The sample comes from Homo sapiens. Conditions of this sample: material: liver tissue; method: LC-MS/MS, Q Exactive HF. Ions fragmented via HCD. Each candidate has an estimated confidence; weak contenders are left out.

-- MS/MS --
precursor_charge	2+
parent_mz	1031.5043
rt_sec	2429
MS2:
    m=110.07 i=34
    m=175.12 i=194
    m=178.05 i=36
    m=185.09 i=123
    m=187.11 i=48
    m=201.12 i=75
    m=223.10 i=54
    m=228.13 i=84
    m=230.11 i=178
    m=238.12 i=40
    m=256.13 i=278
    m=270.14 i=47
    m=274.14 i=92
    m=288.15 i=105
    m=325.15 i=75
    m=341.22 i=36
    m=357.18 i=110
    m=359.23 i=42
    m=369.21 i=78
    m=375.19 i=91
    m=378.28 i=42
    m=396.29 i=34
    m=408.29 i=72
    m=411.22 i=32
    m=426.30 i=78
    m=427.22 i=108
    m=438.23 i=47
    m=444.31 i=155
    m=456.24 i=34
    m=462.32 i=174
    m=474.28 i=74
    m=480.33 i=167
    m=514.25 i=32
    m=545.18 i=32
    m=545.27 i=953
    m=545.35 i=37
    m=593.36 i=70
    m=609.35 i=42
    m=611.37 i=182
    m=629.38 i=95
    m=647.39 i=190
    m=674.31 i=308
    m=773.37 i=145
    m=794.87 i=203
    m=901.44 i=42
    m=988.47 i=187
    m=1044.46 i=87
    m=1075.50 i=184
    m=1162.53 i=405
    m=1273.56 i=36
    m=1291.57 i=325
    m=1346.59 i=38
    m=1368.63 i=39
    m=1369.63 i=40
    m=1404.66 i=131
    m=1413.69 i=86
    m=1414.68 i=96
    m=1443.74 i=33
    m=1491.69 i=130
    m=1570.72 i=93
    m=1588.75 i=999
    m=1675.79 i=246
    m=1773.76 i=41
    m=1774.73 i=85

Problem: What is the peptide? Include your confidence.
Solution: VSSLSPSLESSSQVEPGTDR (confident, 99%)

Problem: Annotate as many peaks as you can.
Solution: 175.12 [y1], 185.09 [internal-SP], 187.11 [b2], 201.12 [internal-SL], 228.13 [internal-QV], 256.13 [b3-H2O], 270.14 [internal-SSL-H2O], 274.14 [b3], 288.15 [internal-SSL], 357.18 [internal-QVE], 369.21 [b4-H2O], 375.19 [internal-SSLS], 427.22 [internal-PSLE], 456.24 [b5-H2O], 514.25 [internal-PSLES], 545.27 [y5], 674.31 [y6], 773.37 [y7], 794.87 [y15 2+], 901.44 [y8], 988.47 [y9], 1075.50 [y10], 1162.53 [y11], 1273.56 [y12-H2O], 1291.57 [y12], 1404.66 [y13], 1491.69 [y14], 1570.72 [y15-H2O], 1588.75 [y15], 1675.79 [y16]

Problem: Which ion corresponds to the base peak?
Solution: The signal at m/z 1588.75 is annotated y15: the last 15 residues (PSLESSSQVEPGTDR), charge 1+.

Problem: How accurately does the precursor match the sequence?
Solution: The calculated value is m/z 1031.5004, and the resulting error is +3.8 ppm.